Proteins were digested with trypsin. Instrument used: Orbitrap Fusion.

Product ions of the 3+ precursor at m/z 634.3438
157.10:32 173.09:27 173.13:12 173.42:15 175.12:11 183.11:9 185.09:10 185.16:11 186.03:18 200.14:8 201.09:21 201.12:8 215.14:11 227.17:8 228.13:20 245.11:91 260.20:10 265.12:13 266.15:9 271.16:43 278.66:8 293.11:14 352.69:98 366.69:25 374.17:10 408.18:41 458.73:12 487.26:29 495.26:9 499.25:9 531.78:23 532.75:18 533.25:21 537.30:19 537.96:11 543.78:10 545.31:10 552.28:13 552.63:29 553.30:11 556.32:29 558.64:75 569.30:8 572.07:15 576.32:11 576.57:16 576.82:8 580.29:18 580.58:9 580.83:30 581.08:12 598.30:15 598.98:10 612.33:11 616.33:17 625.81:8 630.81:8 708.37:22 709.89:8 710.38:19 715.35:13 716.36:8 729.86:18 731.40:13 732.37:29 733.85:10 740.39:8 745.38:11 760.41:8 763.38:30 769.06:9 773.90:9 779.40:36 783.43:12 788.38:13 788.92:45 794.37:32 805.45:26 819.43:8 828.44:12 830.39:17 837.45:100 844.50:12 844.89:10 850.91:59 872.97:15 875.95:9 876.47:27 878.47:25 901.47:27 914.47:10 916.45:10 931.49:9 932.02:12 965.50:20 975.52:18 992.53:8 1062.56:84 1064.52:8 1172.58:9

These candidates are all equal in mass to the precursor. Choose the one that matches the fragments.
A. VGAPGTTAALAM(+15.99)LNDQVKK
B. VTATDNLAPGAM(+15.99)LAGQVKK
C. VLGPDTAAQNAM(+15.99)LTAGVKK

Which one? A, VGAPGTTAALAM(+15.99)LNDQVKK. Series b and y, matched ions: 12 for A, 3 for B and 2 for C.

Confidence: 99%
Fragment matches:
mz,ion
837.45,y16^2+
1062.56,y9
558.64,y16^3+
788.92,y15^2+
157.10,b2
487.26,y8-18^2+
901.47,y18^2+
805.45,y16-64^2+
531.78,y9^2+
708.37,b9-18
228.13,b3
872.97,y17^2+
731.40,y6
828.44,y16-18^2+
844.50,y7
499.25,internal PGTTAA
709.89,y13^2+
760.41,y14^2+
200.14,a3